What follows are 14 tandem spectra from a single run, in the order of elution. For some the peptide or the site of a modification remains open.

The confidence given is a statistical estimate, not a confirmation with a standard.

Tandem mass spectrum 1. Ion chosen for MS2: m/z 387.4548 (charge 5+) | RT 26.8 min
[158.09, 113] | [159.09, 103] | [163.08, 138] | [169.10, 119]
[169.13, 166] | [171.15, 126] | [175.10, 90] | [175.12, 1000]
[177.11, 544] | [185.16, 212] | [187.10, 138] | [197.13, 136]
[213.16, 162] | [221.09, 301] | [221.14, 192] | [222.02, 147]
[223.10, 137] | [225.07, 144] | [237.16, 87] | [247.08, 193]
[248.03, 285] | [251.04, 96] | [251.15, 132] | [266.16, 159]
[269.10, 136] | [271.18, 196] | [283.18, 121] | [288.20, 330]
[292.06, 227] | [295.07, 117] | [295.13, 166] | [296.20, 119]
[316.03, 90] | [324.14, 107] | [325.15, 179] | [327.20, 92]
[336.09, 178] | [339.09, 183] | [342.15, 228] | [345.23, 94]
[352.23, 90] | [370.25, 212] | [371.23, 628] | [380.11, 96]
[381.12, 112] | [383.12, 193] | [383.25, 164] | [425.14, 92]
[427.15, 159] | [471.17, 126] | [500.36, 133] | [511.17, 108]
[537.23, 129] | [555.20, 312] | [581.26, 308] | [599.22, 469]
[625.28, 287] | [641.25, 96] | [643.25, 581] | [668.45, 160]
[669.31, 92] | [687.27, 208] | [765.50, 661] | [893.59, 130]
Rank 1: VVKPAPVVLHKPPAIVLR
Certainty: 0.90
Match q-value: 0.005
What each peak is: 175.12 y1; 288.20 y2; 500.36 y4; 668.45 y6; 765.50 y7; 383.25 y7++; 893.59 y8; 158.09 y1-NH3; 271.18 y2-NH3; 370.25 y3-NH3; 171.15 a2; 296.20 int PVV

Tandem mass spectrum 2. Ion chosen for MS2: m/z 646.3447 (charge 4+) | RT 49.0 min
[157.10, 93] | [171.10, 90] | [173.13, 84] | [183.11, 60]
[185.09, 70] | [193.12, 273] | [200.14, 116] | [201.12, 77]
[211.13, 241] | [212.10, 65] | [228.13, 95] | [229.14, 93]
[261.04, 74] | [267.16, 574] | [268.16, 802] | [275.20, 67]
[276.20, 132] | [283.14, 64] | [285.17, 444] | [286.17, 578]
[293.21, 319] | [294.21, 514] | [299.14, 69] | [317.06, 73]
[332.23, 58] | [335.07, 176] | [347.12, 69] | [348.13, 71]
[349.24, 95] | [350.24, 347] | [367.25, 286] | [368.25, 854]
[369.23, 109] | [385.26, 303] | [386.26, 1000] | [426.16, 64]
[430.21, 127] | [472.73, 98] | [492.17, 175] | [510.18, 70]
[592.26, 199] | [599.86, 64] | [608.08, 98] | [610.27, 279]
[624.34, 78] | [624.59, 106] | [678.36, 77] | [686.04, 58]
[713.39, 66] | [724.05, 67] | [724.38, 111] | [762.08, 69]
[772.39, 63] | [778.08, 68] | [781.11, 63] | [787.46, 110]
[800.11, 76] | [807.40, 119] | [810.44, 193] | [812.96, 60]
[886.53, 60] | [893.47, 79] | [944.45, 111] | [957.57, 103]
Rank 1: SPNLNASLC[Carbamidomethyl]AKLLAAIHEYRPDK picked at isotope +1
Certainty: 0.70
What each peak is: 678.36 y5; 807.40 y6; 944.45 y7; 472.73 y7++; 713.39 y12++; 812.96 y14++; 686.04 y18+++; 724.05 y19+++; 624.34 y22++++; 185.09 b2; 299.14 b3; 157.10 a2; 624.59 y22++++ iso1; 724.38 y19+++ iso1

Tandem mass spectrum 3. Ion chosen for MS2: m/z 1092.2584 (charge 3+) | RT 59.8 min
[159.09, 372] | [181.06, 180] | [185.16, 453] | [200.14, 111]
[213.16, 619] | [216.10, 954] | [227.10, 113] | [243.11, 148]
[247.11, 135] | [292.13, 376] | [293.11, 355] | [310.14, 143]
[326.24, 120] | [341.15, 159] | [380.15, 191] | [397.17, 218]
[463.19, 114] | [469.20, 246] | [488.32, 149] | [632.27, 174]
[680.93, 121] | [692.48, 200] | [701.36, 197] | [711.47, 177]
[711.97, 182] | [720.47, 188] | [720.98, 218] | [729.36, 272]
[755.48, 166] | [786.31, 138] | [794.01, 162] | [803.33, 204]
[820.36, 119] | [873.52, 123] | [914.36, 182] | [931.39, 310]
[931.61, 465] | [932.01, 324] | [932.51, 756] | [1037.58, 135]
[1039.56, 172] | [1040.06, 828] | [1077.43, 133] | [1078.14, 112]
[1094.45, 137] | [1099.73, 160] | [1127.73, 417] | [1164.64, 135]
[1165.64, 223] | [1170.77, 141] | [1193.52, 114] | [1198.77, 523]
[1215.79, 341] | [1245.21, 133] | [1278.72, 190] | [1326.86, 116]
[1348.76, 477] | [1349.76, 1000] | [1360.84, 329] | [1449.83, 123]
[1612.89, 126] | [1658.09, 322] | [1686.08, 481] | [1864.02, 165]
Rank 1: VILPIRPAAPVAKLFVPENQYGNQYVSQY
Certainty: 0.90
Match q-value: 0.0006
What each peak is: 310.14 y2; 397.17 y3; 213.16 b2; 326.24 b3; 692.48 b6; 931.61 b9; 1127.73 b11; 1198.77 b12; 1326.86 b13; 720.47 b14++; 794.01 b15++; 1686.08 b16; 292.13 y2-H2O; 293.11 y2-NH3; 380.15 y3-NH3; 711.47 b14-H2O++; 185.16 a2; 1099.73 a11; 1170.77 a12; 1658.09 a16; 341.15 int PEN; 463.19 int NQYG; 469.20 int PENQ; 488.32 int KLFV; 632.27 int PENQY; 711.97 b14-H2O++ iso1; 720.98 b14++ iso1

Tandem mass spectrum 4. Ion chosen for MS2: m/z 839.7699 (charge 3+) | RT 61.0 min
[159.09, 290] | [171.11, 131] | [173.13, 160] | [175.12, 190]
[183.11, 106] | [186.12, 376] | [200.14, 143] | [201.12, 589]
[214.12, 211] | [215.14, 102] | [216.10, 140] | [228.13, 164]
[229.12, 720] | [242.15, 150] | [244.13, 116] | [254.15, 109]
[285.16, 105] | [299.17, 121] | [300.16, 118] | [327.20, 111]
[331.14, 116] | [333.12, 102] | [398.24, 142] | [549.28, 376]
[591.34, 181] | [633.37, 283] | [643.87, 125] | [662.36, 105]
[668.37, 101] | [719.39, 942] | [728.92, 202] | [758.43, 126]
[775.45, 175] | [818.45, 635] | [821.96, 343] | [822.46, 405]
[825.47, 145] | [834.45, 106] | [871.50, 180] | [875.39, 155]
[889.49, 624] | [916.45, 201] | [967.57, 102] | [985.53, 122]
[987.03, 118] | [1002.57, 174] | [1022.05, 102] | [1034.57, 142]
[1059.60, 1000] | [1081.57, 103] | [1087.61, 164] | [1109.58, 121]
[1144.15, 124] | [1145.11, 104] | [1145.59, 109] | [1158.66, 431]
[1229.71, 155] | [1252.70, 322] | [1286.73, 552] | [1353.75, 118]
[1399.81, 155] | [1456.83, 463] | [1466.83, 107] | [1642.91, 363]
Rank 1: VEAGSTC[Carbamidomethyl]AVWGLGAVGLAVGLGC[Carbamidomethyl]K[Carbamidomethyl]K
Certainty: 0.60
Could also be: VEAGSTC[Carbamidomethyl]AVWGLGAVGLAVGLGC[Carbamidomethyl]KK[Carbamidomethyl] (0.15)
What each peak is under the best match: 549.28 y4; 662.36 y5; 719.39 y6; 818.45 y7; 889.49 y8; 1002.57 y9; 1059.60 y10; 1158.66 y11; 1229.71 y12; 1286.73 y13; 643.87 y13++; 1399.81 y14; 1456.83 y15; 728.92 y15++; 1642.91 y16; 821.96 y16++; 987.03 y19++; 1109.58 y22++; 229.12 b2; 300.16 b3; 875.39 b9; 201.12 a2; 171.11 int AV; 216.10 int AGS; 228.13 int GLG; 242.15 int LGA; 285.16 int GAVG; 299.17 int GLGA; 327.20 int VGLG; 331.14 int C[Carbamidomethyl]AV; 333.12 int TC[Carbamidomethyl]A; 159.09 Imm-W; 822.46 y16++ iso1

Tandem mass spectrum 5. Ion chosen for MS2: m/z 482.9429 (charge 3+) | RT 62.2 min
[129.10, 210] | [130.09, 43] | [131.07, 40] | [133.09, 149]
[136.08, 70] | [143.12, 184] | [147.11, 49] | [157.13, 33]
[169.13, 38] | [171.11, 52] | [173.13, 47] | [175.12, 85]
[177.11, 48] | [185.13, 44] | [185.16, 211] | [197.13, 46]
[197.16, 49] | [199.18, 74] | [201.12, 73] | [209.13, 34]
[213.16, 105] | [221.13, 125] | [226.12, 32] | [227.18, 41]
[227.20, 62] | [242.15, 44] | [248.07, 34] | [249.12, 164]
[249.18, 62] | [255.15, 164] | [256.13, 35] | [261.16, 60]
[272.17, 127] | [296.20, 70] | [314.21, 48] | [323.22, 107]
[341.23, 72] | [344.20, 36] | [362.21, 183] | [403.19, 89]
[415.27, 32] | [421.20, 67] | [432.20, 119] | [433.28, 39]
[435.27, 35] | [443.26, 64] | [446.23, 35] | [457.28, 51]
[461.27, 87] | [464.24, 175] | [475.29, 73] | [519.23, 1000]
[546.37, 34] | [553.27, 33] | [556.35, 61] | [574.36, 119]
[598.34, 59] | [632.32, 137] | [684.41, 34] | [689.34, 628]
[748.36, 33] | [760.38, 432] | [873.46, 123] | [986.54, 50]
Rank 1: LVTFLLAGISC[Carbamidomethyl]PR
Certainty: 0.99
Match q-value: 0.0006
What each peak is: 175.12 y1; 272.17 y2; 432.20 y3; 519.23 y4; 632.32 y5; 689.34 y6; 760.38 y7; 873.46 y8; 986.54 y9; 213.16 b2; 314.21 b3; 461.27 b4; 574.36 b5; 255.15 y2-NH3; 296.20 b3-H2O; 443.26 b4-H2O; 556.35 b5-H2O; 185.16 a2; 433.28 a4; 546.37 a5; 143.12 int GI-CO; 157.13 int LA-CO; 171.11 int GI; 173.13 int VT-CO; 185.13 int LA; 199.18 int LL-CO; 201.12 int VT; 221.13 int TF-CO; 227.18 int LL; 242.15 int LAG; 248.07 int SC[Carbamidomethyl]; 249.12 int TF; 261.16 int FL; 344.20 int TFL-H2O; 362.21 int TFL; 475.29 int TFLL

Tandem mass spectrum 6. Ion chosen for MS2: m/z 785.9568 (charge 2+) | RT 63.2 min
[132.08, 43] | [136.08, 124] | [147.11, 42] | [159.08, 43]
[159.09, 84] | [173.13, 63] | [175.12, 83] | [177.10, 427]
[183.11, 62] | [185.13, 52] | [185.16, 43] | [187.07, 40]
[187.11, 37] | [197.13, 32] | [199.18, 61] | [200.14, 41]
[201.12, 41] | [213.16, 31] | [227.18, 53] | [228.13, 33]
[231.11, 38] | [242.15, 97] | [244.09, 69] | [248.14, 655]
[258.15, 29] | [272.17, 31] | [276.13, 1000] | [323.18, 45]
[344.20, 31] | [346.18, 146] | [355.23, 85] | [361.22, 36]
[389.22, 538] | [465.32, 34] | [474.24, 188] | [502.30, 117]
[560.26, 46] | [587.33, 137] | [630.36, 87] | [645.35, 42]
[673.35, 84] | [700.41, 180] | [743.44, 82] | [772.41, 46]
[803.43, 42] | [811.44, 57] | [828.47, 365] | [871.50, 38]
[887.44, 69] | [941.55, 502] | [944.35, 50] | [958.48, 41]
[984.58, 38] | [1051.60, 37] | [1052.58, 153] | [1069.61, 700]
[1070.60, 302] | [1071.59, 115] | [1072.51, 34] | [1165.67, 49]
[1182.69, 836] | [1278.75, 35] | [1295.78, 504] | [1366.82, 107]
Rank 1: [Carbamidomethyl]-FAIIQLQLLQGNR
Certainty: 0.85
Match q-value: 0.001
What each peak is: 175.12 y1; 346.18 y3; 474.24 y4; 587.33 y5; 700.41 y6; 828.47 y7; 941.55 y8; 1069.61 y9; 1182.69 y10; 1295.78 y11; 1366.82 y12; 276.13 b2; 389.22 b3; 502.30 b4; 630.36 b5; 743.44 b6; 871.50 b7; 984.58 b8; 811.44 y7-NH3; 1052.58 y9-NH3; 1165.67 y10-NH3; 1278.75 y11-NH3; 177.10 a1; 248.14 a2; 361.22 a3; 185.13 int AI; 199.18 int II-CO; 227.18 int II; 242.15 int IQ; 355.23 int IIQ

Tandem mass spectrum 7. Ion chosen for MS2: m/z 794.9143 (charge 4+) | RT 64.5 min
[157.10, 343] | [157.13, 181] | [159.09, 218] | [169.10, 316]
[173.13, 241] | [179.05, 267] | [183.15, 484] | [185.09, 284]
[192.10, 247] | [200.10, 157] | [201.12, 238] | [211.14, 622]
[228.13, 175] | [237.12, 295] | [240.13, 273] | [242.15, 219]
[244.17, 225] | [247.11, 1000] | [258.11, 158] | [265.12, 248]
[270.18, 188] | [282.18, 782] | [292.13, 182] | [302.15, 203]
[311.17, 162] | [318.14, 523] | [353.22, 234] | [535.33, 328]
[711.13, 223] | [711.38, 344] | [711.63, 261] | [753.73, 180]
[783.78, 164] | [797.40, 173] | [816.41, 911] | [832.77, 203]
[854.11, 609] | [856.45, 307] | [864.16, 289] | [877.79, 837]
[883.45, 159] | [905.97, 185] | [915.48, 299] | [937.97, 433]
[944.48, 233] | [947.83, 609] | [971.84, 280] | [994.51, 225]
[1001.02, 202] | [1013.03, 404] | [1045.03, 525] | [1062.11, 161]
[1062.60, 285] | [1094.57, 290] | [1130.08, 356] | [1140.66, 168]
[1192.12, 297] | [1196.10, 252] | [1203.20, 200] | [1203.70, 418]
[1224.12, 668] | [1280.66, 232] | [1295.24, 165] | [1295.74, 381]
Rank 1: YTAPLAIGMAVTLGH[Carbamidomethyl]LGTIRYTGASM[Oxidation]NPAR
Certainty: 0.30
What each peak is: 937.97 y17++; 994.51 y18++; 1045.03 y19++; 1094.57 y20++; 1130.08 y21++; 753.73 y21+++; 797.40 y22+++; 1224.12 y23++; 816.41 y23+++; 1280.66 y24++; 854.11 y24+++; 877.79 y25+++; 915.48 y26+++; 947.83 y27+++; 711.13 y27++++; 265.12 b2; 905.97 y17-CH4SO++; 1013.03 y19-CH4SO++; 1192.12 y23-CH4SO++; 247.11 b2-H2O; 318.14 b3-H2O; 237.12 a2; 169.10 int AP; 173.13 int VT-CO; 183.15 int PL-CO; 201.12 int VT; 211.14 int PL; 242.15 int AIG; 282.18 int APL; 302.15 int IGM; 353.22 int APLA; 711.38 y27++++ iso1; 711.63 y27++++ iso2

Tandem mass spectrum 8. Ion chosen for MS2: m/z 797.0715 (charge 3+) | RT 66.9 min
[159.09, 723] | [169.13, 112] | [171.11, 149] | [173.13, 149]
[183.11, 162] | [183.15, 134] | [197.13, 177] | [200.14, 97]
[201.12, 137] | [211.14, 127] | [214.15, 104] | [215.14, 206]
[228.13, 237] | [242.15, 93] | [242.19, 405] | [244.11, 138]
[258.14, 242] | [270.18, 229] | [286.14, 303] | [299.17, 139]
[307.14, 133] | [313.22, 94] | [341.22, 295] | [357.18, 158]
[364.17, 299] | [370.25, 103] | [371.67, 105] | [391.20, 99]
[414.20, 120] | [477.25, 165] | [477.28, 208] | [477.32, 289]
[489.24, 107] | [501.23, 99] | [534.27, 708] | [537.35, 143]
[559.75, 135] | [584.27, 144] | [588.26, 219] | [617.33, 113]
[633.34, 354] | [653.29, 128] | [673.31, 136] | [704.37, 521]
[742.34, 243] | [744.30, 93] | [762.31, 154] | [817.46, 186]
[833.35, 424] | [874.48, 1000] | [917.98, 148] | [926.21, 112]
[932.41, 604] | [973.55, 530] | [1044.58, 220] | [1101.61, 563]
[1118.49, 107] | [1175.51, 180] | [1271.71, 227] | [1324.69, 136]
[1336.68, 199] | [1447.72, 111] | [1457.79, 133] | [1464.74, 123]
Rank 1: [Carbamidomethyl]-VEAGSTC[Carbamidomethyl]AVWGLGAVGLAVGLGC[Carbamidomethyl]K
Certainty: 0.65
What each peak is: 307.14 y2; 364.17 y3; 477.25 y4; 534.27 y5; 633.34 y6; 704.37 y7; 817.46 y8; 874.48 y9; 973.55 y10; 1044.58 y11; 1101.61 y12; 1271.71 y14; 1457.79 y15; 286.14 b2; 357.18 b3; 414.20 b4; 501.23 b5; 762.31 b7; 833.35 b8; 932.41 b9; 1118.49 b10; 1175.51 b11; 584.27 b6-H2O; 744.30 b7-H2O; 258.14 a2; 171.11 int AV; 228.13 int GLG; 242.15 int LGA; 244.11 int WG; 270.18 int VGL; 299.17 int GLGA; 341.22 int LGAV; 159.09 Imm-W

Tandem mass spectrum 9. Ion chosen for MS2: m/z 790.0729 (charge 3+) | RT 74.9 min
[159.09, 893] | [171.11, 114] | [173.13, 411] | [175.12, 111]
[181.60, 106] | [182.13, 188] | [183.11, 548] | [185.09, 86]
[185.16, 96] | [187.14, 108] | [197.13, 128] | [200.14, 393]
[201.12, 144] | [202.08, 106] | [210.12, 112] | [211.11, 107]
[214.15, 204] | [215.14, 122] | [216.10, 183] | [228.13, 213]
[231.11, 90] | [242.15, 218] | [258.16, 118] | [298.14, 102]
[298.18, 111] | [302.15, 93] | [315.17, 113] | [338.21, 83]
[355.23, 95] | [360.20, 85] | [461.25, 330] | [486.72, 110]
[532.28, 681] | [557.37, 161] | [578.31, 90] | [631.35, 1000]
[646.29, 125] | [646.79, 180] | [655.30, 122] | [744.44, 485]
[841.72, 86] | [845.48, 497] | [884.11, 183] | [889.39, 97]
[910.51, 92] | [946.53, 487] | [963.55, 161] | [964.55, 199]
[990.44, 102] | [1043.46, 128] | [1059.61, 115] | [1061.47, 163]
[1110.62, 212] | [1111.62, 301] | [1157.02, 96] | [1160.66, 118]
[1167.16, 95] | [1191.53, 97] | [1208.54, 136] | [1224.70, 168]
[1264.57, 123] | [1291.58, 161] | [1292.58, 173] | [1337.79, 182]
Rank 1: NTGPLM[Oxidation]GMATAFTLTTLVATNAR
Certainty: 0.50
Could also be: NTGPLMGM[Oxidation]ATAFTLTTLVATNAR (0.45)
What each peak is under the best match: 175.12 y1; 360.20 y3; 461.25 y4; 532.28 y5; 631.35 y6; 744.44 y7; 845.48 y8; 946.53 y9; 1059.61 y10; 1160.66 y11; 216.10 b2; 889.39 b9; 990.44 b10; 1061.47 b11; 1208.54 b12; 1043.46 b11-H2O; 1191.53 b12-NH3; 1291.58 b13-H2O; 1292.58 b13-H2O iso1

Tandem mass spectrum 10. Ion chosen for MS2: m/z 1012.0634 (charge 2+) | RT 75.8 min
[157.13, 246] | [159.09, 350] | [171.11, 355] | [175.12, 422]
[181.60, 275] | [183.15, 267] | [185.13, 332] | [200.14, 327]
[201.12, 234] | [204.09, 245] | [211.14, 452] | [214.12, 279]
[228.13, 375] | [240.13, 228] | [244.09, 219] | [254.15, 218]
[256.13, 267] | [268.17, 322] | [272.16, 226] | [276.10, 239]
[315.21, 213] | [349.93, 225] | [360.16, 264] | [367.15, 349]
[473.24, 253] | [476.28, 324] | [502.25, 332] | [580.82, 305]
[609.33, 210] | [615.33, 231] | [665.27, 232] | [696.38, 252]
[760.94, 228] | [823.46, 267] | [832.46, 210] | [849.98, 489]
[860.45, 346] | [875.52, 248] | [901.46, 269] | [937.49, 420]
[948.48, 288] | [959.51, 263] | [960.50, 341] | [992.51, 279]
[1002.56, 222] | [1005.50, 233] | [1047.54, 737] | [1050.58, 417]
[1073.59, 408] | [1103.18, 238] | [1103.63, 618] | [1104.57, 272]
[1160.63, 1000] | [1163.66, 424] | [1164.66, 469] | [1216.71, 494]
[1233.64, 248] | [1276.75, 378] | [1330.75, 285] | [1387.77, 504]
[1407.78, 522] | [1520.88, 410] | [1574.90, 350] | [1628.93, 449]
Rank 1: AISTEIMLLLNHAVNINR picked at isotope +1
Certainty: 0.99
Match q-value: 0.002
What each peak is: 175.12 y1; 823.46 y7; 937.49 y8; 1050.58 y9; 1163.66 y10; 1276.75 y11; 1520.88 y13; 760.94 y13++; 185.13 b2; 272.16 b3; 502.25 b5; 615.33 b6; 254.15 b3-H2O; 157.13 a2; 1002.56 prec-H2O++; 1164.66 y10 iso1

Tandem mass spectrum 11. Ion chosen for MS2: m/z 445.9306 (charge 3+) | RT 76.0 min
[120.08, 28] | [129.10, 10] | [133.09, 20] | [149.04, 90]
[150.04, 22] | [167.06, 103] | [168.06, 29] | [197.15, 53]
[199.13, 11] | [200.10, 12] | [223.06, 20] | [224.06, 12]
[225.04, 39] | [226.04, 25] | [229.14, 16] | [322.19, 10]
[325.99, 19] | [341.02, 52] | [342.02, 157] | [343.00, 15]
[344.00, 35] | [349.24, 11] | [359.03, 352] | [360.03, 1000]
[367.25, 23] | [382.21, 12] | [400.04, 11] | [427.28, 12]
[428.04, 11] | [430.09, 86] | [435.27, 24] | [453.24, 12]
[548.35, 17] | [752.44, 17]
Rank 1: [Carbamidomethyl]-AAVTAIGFILFR
Certainty: 0.40
What each peak is: 322.19 y2; 435.27 y3; 548.35 y4; 752.44 y6; 200.10 b2; 382.21 b4-H2O; 453.24 b5-H2O; 120.08 Imm-F

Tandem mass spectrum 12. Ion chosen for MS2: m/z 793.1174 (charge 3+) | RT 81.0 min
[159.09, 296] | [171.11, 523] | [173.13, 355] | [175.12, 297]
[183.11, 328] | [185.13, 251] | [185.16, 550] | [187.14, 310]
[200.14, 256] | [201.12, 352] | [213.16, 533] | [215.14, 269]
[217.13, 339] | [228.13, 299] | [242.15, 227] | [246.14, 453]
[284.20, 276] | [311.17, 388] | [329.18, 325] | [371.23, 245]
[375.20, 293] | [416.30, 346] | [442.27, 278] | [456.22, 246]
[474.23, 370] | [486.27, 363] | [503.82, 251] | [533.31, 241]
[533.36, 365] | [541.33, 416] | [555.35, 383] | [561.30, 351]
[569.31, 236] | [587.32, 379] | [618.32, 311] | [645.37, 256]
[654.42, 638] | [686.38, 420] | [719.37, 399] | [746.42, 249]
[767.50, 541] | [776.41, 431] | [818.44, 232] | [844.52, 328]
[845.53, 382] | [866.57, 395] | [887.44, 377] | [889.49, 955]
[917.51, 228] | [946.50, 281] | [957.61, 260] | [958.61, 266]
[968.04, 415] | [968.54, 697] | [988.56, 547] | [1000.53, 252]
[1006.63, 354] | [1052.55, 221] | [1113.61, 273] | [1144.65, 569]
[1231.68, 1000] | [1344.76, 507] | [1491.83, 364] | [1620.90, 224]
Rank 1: VAGTITTLQFLSGVVLMNDIRK picked at isotope +1
Certainty: 0.99
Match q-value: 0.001
What each peak is: 416.30 y3; 645.37 y5; 776.41 y6; 889.49 y7; 988.56 y8; 1144.65 y10; 1231.68 y11; 1344.76 y12; 1491.83 y13; 746.42 y13++; 917.51 y16++; 968.04 y17++; 171.11 b2; 228.13 b3; 329.18 b4; 442.27 b5; 486.27 y8-NH3++; 311.17 b4-H2O; 200.14 a3; 968.54 y17++ iso1

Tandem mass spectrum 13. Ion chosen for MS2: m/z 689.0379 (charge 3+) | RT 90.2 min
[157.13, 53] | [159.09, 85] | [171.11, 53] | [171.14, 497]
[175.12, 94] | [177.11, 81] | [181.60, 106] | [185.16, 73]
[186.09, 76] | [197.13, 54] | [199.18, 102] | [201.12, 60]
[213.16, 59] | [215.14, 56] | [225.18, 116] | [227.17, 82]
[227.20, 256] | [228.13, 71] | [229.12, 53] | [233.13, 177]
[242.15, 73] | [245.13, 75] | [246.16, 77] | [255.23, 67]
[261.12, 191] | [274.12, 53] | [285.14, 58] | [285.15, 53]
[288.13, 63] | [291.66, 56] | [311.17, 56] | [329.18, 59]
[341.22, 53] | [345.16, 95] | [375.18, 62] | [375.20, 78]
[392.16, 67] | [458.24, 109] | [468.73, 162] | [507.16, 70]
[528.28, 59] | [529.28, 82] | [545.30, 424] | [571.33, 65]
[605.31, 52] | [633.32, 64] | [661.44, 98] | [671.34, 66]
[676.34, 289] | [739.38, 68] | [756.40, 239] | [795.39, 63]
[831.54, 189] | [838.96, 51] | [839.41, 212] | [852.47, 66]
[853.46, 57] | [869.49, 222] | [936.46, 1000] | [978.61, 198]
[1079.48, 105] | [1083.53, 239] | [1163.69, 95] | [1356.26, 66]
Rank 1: IAC[Carbamidomethyl]LLANLLFPYMPTTAR
Certainty: 0.99
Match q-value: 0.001
What each peak is: 175.12 y1; 246.16 y2; 545.30 y5; 676.34 y6; 839.41 y7; 936.46 y8; 468.73 y8++; 1083.53 y9; 345.16 b3; 458.24 b4; 571.33 b5; 756.40 b7; 869.49 b8; 528.28 y5-NH3; 739.38 b7-NH3; 852.47 b8-NH3; 157.13 a2; 186.09 int AN; 199.18 int LL-CO; 227.17 int LL; 228.13 int NL; 233.13 int PY-CO; 245.13 int FP; 261.12 int PY; 274.12 int C[Carbamidomethyl]L; 341.22 int NLL; 392.16 int PYM

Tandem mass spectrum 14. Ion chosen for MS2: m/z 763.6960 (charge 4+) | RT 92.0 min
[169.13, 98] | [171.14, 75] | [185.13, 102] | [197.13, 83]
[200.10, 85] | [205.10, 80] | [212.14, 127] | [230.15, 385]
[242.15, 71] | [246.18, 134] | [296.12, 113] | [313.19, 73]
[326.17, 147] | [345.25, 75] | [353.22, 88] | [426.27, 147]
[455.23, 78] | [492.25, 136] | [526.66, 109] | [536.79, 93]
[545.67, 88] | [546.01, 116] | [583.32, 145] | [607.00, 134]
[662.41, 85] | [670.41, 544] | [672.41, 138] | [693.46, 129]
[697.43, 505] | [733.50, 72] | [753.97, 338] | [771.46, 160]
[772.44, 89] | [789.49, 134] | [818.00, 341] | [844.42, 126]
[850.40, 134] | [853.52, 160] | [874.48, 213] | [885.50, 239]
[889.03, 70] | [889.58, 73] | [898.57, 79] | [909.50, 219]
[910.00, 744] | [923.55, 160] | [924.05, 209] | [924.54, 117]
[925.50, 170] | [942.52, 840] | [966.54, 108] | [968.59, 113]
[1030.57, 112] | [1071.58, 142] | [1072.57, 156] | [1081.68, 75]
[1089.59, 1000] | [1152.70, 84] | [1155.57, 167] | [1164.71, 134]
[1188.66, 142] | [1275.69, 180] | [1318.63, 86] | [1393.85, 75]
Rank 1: TKPVPKLVVGVFGAIAGAASVFGNTPLDVVK
Certainty: 0.99
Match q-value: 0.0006
What each peak is: 246.18 y2; 345.25 y3; 670.41 y6; 771.46 y7; 885.50 y8; 942.52 y9; 1089.59 y10; 1188.66 y11; 1275.69 y12; 230.15 b2; 426.27 b4; 1393.85 b14; 697.43 b14++; 753.97 b15++; 789.49 b16++; 526.66 b16+++; 818.00 b17++; 545.67 b17+++; 853.52 b18++; 889.03 b19++; 925.50 y9-NH3; 1071.58 y10-H2O; 1072.57 y10-NH3; 536.79 y10-NH3++; 212.14 b2-H2O; 923.55 b20-H2O++; 924.05 b20-NH3++; 169.13 int PV-CO; 185.13 int AI; 197.13 int PV; 200.10 int AGA; 205.10 int FG; 242.15 int GAI; 313.19 int GAIA; 326.17 int PLD; 546.01 b17+++ iso1

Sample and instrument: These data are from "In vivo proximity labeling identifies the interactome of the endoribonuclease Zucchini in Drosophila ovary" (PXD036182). The specimen is from Drosophila melanogaster. Protein digestion was performed with trypsin. The instrument was Orbitrap Eclipse, and the fragmentation method was HCD.